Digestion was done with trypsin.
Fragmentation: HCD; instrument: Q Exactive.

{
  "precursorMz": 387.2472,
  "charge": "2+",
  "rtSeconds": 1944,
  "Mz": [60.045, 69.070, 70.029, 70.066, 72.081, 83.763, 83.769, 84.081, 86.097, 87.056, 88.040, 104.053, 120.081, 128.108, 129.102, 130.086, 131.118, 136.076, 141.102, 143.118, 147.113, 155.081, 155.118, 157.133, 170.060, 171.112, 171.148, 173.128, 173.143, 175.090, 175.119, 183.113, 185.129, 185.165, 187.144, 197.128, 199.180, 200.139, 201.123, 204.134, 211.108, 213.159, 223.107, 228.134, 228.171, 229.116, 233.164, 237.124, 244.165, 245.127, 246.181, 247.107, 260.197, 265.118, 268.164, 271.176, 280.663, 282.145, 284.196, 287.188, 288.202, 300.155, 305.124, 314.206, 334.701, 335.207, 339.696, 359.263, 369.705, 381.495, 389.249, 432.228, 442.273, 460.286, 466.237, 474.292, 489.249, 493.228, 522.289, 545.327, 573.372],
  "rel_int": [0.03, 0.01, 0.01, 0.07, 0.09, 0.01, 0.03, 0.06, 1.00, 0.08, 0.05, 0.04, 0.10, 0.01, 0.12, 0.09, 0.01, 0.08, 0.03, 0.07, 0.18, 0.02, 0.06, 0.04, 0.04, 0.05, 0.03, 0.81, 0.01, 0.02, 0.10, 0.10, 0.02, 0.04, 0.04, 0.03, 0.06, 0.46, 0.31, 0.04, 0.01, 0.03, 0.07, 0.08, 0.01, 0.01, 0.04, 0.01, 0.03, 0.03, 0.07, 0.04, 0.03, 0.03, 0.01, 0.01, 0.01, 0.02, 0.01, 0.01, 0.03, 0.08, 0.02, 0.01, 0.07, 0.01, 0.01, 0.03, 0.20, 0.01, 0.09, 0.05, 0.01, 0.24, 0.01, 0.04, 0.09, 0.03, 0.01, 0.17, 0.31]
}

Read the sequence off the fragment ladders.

The neutral mass is 772.480 Da for the 2+ precursor at m/z 387.2472.

In the y series, reading runs from the C-terminus and begins at water plus a proton (19.018):
y1 175.119: +156.101 = R
y2 288.202: +113.083 = L/I
y3 389.249: +101.047 = T
y4 460.286: +71.037 = A
y5 573.372: +113.086 = L/I
What is left from the last y ion to MH+: 200.12 = maybe L/I + S, or T + V; order not shown

b series, N-terminal end first, starting from the mass of a proton (1.007):
b2 201.123: +200.116 = maybe L/I + S, or T + V; order not shown
b3 314.206: +113.083 = L/I

That gives <gap 200.116>LATLR; these steps do not settle the rest. Read L as L or I.

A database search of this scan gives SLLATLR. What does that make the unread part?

The gap of 200.116 is SL, calculated 200.116.
Whole peptide: calculated 772.481 Da, measured 772.480.

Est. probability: 98%
Assignments: [(86.097, "immonium L/I"), (173.128, "a2"), (201.123, "b2"), (573.372, "y5"), (460.286, "y4"), (175.119, "y1"), (183.113, "b2-H2O"), (389.249, "y3"), (157.133, "LA-CO internal"), (288.202, "y2"), (60.045, "a1"), (185.129, "LA internal"), (271.176, "y2-NH3"), (287.188, "y5++"), (314.206, "b3"), (442.273, "y4-H2O")]